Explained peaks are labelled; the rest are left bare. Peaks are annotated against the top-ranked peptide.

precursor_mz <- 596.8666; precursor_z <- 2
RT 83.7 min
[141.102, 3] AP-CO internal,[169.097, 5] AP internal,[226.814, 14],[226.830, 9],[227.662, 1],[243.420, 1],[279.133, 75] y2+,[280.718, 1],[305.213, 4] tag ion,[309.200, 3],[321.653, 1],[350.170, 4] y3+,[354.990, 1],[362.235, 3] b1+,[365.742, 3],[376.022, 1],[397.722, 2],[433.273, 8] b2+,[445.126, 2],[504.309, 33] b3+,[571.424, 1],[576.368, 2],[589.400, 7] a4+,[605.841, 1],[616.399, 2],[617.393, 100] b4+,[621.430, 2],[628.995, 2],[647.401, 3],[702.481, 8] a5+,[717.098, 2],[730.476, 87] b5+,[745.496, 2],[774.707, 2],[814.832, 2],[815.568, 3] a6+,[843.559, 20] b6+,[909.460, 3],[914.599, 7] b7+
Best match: [+304.2071]-GAALIIAPY
Match confidence: 0.99
Modifications: a TMTpro tag on the N-terminus
Intensity explained: 85%
Cleavages seen: 7 of 8
Specificity: one end was not made by the enzyme

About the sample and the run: Enzyme used for proteolysis: trypsin. Source instrument: Orbitrap Fusion Lumos.